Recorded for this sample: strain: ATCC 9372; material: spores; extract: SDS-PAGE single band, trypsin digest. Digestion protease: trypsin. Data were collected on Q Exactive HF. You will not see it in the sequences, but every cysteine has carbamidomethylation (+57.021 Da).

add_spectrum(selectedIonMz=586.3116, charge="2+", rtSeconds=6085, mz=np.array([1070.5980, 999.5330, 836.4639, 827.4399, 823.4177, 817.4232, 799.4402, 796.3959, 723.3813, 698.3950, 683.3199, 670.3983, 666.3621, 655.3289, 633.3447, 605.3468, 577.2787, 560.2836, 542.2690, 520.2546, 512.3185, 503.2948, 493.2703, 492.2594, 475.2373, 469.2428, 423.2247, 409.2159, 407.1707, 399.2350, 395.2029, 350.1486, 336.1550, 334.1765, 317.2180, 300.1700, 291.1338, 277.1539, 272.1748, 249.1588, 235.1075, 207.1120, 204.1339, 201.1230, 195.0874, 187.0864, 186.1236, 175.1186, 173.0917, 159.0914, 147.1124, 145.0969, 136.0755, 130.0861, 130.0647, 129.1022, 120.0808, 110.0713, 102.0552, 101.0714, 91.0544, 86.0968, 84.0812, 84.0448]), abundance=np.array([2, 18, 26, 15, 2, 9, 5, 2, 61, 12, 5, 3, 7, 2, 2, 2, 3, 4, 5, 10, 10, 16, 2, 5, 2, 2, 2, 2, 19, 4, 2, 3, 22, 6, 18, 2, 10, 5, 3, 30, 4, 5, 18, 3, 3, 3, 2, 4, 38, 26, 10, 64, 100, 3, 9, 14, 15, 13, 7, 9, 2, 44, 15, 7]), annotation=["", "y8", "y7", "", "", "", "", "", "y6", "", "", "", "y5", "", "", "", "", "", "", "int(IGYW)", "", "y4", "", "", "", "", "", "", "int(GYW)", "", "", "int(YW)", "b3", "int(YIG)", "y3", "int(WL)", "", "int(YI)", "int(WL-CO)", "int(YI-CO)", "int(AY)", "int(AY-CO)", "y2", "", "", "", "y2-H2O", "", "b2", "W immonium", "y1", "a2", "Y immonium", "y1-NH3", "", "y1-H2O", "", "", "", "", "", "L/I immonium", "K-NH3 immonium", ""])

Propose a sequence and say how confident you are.
TAYIGYWLGK (99%)
Apparently also in the isolation window: RLELWEIGSLHFEK (3+), giving 399.2350 (b3); 423.2247 (y3); 512.3185 (b4); 560.2836 (y4); 698.3950 (b5); 817.4232 (y7); 827.4399 (b6)